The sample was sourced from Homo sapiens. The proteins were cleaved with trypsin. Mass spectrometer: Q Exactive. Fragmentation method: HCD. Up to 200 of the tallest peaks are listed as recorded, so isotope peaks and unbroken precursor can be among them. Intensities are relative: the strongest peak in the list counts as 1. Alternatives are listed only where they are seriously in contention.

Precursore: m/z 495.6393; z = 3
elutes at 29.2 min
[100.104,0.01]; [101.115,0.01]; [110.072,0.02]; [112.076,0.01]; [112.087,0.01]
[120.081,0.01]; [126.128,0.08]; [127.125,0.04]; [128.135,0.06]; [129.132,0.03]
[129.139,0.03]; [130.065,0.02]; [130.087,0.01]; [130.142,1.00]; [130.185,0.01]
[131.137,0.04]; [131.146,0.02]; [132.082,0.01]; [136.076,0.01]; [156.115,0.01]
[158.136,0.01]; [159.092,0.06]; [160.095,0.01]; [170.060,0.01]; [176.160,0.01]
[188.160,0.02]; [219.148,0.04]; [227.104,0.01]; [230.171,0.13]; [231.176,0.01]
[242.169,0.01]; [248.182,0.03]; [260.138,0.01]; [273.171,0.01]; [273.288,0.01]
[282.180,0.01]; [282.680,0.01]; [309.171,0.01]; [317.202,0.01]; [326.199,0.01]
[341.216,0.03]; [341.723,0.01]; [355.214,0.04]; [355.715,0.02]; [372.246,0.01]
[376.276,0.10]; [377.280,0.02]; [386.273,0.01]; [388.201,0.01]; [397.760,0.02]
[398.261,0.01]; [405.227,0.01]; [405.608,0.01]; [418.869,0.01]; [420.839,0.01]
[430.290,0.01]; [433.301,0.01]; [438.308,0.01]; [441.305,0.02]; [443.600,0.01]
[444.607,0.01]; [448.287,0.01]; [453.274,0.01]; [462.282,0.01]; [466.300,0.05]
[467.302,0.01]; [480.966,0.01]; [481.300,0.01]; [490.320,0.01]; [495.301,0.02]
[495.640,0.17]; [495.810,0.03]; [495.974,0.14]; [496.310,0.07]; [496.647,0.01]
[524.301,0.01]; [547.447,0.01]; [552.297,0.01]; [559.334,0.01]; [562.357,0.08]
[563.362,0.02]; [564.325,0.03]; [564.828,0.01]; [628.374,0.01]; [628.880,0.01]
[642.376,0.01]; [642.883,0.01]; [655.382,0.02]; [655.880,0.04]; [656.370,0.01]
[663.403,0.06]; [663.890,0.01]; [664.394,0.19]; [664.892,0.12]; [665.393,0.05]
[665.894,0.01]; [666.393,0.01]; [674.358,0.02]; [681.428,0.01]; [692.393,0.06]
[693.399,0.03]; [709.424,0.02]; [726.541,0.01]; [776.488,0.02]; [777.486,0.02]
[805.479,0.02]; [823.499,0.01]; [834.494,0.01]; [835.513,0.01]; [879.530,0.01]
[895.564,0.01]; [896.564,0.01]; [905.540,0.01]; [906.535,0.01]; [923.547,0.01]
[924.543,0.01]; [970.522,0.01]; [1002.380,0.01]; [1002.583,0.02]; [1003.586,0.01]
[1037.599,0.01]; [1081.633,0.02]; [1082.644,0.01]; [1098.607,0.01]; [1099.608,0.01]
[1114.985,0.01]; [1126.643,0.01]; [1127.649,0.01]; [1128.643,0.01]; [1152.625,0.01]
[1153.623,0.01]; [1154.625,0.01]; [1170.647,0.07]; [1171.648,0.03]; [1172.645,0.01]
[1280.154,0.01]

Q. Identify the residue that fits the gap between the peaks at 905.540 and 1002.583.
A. With a residue mass of 97.053, proline (P) matches the gap of 97.043.

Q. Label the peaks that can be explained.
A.
- y1 +K[TMT6plex], 376.276
- y2 +W, 562.357
- y3 +T, 663.403
- y4 +L, 776.488
- y5 +E, 905.540
- y5^2+, 453.274
- y6 +P, 1002.583
- b2^2+ +[TMT6plex]-PR, 242.169
- b4 +PE, 709.424
- b4^2+, 355.214
- b6 +LT, 923.547
- b6^2+, 462.282
- y2-17^2+, 273.171
- b2-17, 466.300
- b3-17^2+, 282.180
- b4-17, 692.393
- b5-17, 805.479
- a4, 681.428
- a6, 895.564
- p^3+, 495.640
- R-17 immonium, 112.087
- W immonium, 159.092
- tag ion, 230.171
- tag reporter, 126.128
- tag reporter, 127.125
- tag reporter, 128.135
- tag reporter, 129.132
- tag reporter, 129.139
- tag reporter, 130.142
- tag reporter, 131.137
- tag reporter, 131.146
- W immonium isotope, 160.095
- tag ion isotope, 231.176
- b3-17^2+ isotope, 282.680
- b4^2+ isotope, 355.715
- y1 isotope, 377.280
- b2-17 isotope, 467.302
- p^3+ isotope, 495.974
- p^3+ 2nd isotope, 496.310
- p^3+ 3rd isotope, 496.647
- y2 isotope, 563.362
- b4-17 isotope, 693.399
- a6 isotope, 896.564
- b6 isotope, 924.543
- y6 isotope, 1003.586

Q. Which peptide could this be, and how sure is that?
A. [TMT6plex]-PRPELTWK[TMT6plex] (confidence 99%)

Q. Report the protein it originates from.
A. Myosin-binding protein C, slow-type (MYBPC1, Q00872), residues 867 to 874.